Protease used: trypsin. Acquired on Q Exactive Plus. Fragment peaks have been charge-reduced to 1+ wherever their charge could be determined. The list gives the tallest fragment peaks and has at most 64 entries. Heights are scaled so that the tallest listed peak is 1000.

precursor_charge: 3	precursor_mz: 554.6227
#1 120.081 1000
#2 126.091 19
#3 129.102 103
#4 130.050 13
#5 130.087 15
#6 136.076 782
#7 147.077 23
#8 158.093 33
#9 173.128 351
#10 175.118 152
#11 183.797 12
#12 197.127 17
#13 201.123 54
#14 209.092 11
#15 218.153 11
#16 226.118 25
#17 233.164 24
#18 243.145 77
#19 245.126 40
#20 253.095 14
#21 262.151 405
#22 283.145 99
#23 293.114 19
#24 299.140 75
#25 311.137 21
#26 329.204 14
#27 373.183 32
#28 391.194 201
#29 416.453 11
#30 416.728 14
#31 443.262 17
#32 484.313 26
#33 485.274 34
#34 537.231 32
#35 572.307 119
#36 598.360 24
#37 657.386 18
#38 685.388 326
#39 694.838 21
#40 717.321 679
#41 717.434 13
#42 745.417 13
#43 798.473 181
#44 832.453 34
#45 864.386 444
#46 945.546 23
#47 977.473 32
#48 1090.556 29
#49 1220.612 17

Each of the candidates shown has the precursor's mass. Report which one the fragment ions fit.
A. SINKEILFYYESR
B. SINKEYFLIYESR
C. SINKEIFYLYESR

The answer is A.

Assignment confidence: 0.99
Peak identities: 120.081 is F immonium; 136.076 is Y immonium; 158.093 is y1-NH3; 173.128 is a2; 175.118 is y1; 201.123 is b2; 243.145 is int. NK; 245.126 is y2-NH3; 262.151 is y2; 283.145 is int. FY-CO; 293.114 is int. YE; 311.137 is int. FY; 373.183 is y3-H2O; 391.194 is y3; 443.262 is b4; 484.313 is int. KEIL; 485.274 is int. INKE; 537.231 is y4-NH3; 572.307 is b5; 685.388 is b6; 717.321 is y5; 798.473 is b7; 864.386 is y6; 945.546 is b8; 977.473 is y7; 1090.556 is y8